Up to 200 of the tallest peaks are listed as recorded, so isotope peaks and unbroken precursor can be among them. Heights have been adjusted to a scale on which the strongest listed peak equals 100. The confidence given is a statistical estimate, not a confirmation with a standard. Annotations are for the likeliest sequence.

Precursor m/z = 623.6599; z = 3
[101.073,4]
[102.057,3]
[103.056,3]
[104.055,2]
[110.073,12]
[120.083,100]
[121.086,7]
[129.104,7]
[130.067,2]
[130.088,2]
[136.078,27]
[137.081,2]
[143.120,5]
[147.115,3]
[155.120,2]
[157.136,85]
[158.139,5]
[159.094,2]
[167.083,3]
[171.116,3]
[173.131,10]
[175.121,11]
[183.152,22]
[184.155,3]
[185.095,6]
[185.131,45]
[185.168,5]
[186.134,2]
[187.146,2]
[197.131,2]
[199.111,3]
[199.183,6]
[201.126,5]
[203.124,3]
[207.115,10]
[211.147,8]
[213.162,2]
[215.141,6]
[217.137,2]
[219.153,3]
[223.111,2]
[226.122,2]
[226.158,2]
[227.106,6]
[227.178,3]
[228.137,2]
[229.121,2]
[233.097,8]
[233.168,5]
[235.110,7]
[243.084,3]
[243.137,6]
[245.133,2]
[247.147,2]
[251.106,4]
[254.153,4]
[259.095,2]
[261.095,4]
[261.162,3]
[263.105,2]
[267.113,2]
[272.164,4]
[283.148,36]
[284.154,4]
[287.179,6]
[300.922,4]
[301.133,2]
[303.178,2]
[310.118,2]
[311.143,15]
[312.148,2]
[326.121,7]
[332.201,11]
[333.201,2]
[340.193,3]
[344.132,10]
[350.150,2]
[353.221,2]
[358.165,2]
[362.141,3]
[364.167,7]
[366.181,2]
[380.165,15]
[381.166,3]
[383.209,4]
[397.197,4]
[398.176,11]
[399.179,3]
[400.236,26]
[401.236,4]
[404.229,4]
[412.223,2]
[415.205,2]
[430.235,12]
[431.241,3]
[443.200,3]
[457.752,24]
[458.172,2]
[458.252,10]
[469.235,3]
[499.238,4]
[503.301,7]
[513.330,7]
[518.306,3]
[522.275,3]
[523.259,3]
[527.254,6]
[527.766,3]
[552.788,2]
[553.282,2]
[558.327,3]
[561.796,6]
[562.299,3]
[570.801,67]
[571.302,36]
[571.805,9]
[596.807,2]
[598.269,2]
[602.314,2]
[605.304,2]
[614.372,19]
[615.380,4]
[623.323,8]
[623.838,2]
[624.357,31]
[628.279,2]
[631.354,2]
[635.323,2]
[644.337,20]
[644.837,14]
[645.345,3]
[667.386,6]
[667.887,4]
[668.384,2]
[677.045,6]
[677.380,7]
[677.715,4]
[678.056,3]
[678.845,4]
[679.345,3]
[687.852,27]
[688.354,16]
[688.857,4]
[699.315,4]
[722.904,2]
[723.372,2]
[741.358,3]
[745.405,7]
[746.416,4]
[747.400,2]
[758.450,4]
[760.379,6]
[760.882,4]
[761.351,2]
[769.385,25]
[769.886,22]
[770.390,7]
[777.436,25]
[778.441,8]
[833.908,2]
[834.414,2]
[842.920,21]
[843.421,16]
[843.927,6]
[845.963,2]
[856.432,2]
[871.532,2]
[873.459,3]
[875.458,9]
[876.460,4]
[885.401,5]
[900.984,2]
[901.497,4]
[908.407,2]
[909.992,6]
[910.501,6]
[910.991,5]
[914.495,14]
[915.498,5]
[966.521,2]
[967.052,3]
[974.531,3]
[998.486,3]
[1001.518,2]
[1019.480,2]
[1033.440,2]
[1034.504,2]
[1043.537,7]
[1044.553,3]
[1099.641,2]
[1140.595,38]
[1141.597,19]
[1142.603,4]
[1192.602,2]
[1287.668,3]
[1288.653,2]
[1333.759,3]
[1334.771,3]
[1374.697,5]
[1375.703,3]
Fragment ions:
- 101.073: Q immonium
- 102.057: E immonium
- 110.073: H immonium
- 120.083: F immonium
- 121.086: F immonium isotope
- 136.078: Y immonium
- 137.081: Y immonium isotope
- 157.136: a2
- 158.139: a2 isotope
- 175.121: y1
- 183.152: int. LP-CO
- 184.155: int. LP-CO isotope
- 185.131: b2
- 186.134: b2 isotope
- 187.146: int. TL-CO
- 197.131: int. TL-H2O
- 199.111: int. PE-CO
- 207.115: int. SF-CO
- 211.147: int. LP
- 215.141: int. TL
- 217.137: int. FP-CO
- 223.111: int. YS-CO
- 226.122: int. PQ
- 227.106: int. PE
- 233.097: int. YS-H2O
- 233.168: int. LF-CO
- 235.110: int. SF
- 245.133: int. FP
- 251.106: int. YS
- 261.162: int. LF
- 267.113: int. EH
- 283.148: int. FY-CO
- 284.154: int. FY-CO isotope
- 301.133: int. HY
- 303.178: y2
- 311.143: int. FY
- 312.148: int. FY isotope
- 332.201: b3
- 364.167: int. PEH
- 380.165: int. FYS-H2O
- 381.166: int. FYS-H2O isotope
- 383.209: y3-NH3
- 398.176: int. FYS
- 399.179: int. FYS isotope
- 400.236: y3
- 401.236: y3 isotope
- 457.752: y7++
- 458.252: y7++ isotope
- 522.275: y8++
- 561.796: y9-H2O++
- 562.299: y9-H2O++ isotope
- 570.801: y9++
- 571.302: y9++ isotope
- 571.805: y9++ 2nd isotope
- 614.372: y5
- 615.380: y5 isotope
- 644.337: y10++
- 644.837: y10++ isotope
- 678.845: y11-H2O++
- 679.345: y11-H2O++ isotope
- 687.852: y11++
- 688.354: y11++ isotope
- 688.857: y11++ 2nd isotope
- 760.379: y12-H2O++
- 760.882: y12-H2O++ isotope
- 769.385: y12++
- 769.886: y12++ isotope
- 770.390: y12++ 2nd isotope
- 777.436: y6
- 778.441: y6 isotope
- 833.908: y13-H2O++
- 834.414: y13-NH3++
- 842.920: y13++
- 843.421: y13++ isotope
- 843.927: y13++ 2nd isotope
- 914.495: y7
- 915.498: y7 isotope
- 1043.537: y8
- 1140.595: y9
- 1141.597: y9 isotope
- 1142.603: y9 2nd isotope
- 1287.668: y10
- 1374.697: y11
- 1375.703: y11 isotope
Possible sequences:
1) ALFYSFPEHYTLPQR	99%
PTMs: none
Error: +17.2 ppm
Intensity explained: 71%
Bond coverage: 12 of 14
Species: Carnobacterium divergens
Measured neutral mass: 1867.958 Da
Apparently also in the isolation window: DFLDHAWLQNQVQTR, charge 3, m/z 624.32; its peaks: b2 263.105, y3 404.229, y4 503.301, b5 628.279, b6 699.315, y6 745.405, b7 885.401, b8 998.486

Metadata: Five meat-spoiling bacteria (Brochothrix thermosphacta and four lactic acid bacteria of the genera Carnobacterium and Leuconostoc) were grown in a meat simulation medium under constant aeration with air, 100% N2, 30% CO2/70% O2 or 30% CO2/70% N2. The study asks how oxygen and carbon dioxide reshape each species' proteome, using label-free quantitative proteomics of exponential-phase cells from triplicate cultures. Sample conditions: material: bacterial cells; medium: meat simulation medium; time: exponential growth phase. The enzyme used for digestion was trypsin. The measurements used Q Exactive HF-X as the mass spectrometer and HCD for fragmentation.